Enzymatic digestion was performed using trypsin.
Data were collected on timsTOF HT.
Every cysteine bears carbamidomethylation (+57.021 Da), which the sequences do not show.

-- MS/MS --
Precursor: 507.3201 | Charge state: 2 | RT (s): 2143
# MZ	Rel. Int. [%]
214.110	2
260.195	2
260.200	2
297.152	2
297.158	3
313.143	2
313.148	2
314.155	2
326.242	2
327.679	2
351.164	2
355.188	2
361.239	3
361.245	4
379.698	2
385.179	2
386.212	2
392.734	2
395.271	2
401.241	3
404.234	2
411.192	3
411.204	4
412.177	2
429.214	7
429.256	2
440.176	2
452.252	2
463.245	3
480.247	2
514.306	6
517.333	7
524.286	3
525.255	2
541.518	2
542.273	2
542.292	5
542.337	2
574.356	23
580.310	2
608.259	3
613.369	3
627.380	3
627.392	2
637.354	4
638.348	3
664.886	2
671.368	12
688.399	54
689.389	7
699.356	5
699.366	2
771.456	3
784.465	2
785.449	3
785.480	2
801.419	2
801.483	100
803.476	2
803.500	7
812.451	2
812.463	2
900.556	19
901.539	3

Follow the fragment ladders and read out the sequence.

The precursor, m/z 507.3201 with charge state 2+, has neutral mass 1012.626 Da.

Take water plus a proton (19.018) as the start and read the y series from the C-terminus:
y2 260.195: +241.177 = maybe K + L/I; order not shown
y3 361.245: +101.050 = T
y? 517.333: +156.088 = maybe R, or G + V; order not shown
y? 574.356: +57.023 = G
y? 688.399: +114.043 = N
y? 801.483: +113.084 = L/I
y? 900.556: +99.073 = V
Step from the final y ion to the whole peptide (MH+): 113.08 = L/I

These singly charged ions give only part of the sequence: LVLNG[gap 156.088]T[gap 241.177]. L = Leu or Ile.

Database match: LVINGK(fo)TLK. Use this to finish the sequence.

The gap of 156.088 is K(fo), calculated 156.090.
The gap of 241.177 is LK, calculated 241.179.
Calculated mass 1012.628 Da; observed 1012.626 Da.

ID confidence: 0.90
Annotated peaks: 260.195 -> y2, 361.245 -> y3, 517.333 -> y4, 574.356 -> y5, 688.399 -> y6, 801.483 -> y7, 401.241 -> y7(2+), 900.556 -> y8, 326.242 -> b3, 671.368 -> y6-NH3, 784.465 -> y7-NH3, 392.734 -> y7-NH3(2+)